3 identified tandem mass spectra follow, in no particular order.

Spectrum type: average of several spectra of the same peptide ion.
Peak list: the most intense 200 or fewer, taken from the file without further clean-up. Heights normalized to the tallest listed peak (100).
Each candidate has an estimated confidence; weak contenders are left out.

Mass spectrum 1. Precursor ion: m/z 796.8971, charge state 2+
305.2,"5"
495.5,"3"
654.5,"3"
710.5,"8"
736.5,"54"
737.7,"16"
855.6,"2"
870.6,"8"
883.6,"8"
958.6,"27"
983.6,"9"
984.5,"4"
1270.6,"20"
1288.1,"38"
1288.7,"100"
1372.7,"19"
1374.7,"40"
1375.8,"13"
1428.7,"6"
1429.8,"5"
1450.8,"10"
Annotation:
- 710.5: y3 +VC[Carbamidomethyl]K[iTRAQ8plex]
- 870.6: y4 +C[Carbamidomethyl]
- 883.6: b5
- 855.6: a5
Leading candidate: [iTRAQ8plex]-SEDSC[Carbamidomethyl]VC[Carbamidomethyl]K[iTRAQ8plex]
Confidence in the match: 90%
Lower-ranked matches: none close

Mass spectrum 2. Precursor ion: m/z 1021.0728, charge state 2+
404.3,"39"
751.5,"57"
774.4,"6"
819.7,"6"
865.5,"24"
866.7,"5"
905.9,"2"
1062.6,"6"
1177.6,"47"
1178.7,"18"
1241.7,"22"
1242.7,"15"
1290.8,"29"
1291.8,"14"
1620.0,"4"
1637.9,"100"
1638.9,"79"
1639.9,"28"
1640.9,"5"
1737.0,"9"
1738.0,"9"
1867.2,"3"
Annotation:
- 751.5: y6
- 1241.7: y10
- 1637.9: y14
- 819.7: y14²⁺
- 404.3: b1 +[iTRAQ8plex]-V
- 1062.6: b7
- 1177.6: b8 +D
- 1290.8: b9 +I
- 1867.2: b14
- 1620.0: y14-H2O
- 1737.0: b13-NH3
- 1178.7: b8 iso1
- 1242.7: y10 iso1
- 1291.8: b9 iso1
- 1638.9: y14 iso1
- 1738.0: b13-NH3 iso1
Leading candidate: [iTRAQ8plex]-VPALDYVDIPHTQIR
Confidence in the match: 90%
Lower-ranked matches: none close

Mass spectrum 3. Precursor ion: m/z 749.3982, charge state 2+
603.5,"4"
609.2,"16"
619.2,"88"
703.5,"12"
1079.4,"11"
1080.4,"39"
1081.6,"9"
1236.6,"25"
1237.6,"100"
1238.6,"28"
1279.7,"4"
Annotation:
- 609.2: y5
- 1080.4: y9
- 703.5: b4
- 1237.6: b8
- 1081.6: y9 iso1
- 1238.6: b8 iso1
Leading candidate: [iTRAQ8plex]-IQ[Deamidated]GVWYGQIE
Confidence in the match: 85%
Lower-ranked matches: none of these, probability 15%

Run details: Species sampled: Arabidopsis thaliana. Acquired with CID fragmentation. Fragment m/z values are accurate only to about 0.5.